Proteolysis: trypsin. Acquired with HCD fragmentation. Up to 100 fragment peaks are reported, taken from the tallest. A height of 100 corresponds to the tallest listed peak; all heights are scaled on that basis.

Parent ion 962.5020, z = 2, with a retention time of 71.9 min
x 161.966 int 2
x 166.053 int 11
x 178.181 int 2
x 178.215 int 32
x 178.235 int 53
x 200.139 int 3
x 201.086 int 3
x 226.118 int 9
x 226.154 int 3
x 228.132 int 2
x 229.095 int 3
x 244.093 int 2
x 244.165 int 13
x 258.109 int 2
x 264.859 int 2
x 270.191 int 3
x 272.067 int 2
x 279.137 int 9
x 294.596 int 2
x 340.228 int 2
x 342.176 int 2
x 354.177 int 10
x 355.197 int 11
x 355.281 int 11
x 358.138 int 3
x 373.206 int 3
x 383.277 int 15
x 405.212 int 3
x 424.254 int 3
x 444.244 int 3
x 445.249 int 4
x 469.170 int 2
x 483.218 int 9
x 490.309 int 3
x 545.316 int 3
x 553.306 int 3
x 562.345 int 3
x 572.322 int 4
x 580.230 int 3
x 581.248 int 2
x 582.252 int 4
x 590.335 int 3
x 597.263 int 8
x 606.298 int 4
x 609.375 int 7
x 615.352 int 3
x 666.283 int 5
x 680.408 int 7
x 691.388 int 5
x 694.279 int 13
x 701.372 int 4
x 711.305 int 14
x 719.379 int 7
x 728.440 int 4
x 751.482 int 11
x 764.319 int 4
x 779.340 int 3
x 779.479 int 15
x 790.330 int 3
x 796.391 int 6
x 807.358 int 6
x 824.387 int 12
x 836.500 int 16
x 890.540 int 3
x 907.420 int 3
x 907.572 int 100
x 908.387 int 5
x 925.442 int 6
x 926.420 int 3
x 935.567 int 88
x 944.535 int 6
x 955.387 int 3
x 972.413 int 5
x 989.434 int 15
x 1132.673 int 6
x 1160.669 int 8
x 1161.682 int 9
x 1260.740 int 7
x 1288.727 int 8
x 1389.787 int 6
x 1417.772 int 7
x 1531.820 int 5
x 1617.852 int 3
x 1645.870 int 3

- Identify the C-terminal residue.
  Methionine (M)

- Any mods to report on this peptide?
  Yes. What should be reported: oxidation on M17.

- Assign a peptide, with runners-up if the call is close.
  RIIPEAVGVPQQENNIM[Oxidation]
Posterior probability: 99%
Alternatives: -

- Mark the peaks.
  166.053 = y1, 228.132 = int. AVG, 270.191 = b2, 279.137 = y2, 342.176 = int. NNI, 354.177 = int. PQQ, 355.281 = a3, 358.138 = int. ENN, 383.277 = b3, 483.218 = int. PQQE, 572.322 = b11-NH3 2+, 597.263 = int. PQQEN, 609.375 = b5, 680.408 = b6, 711.305 = int. PQQENN, 751.482 = a7, 764.319 = y6, 779.479 = b7, 836.500 = b8, 907.572 = a9, 925.442 = y8-CH4SO, 935.567 = b9, 972.413 = y8-NH3, 989.434 = y8, 1160.669 = b11, 1161.682 = b11 isotope, 1260.740 = a12, 1288.727 = b12, 1389.787 = a13, 1417.772 = b13, 1531.820 = b14, 1645.870 = b15

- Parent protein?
  Protein HIRA (HIRA, Q9LXN4), residues 486 to 502; number of other genes with the same peptide: 1.

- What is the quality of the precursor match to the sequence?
  The calculated m/z is 962.5015, so the error is +0.5 ppm.

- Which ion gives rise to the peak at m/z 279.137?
  The peak at m/z 279.137 comes from y2, that is, the last 2 residues (IM), charge 1+.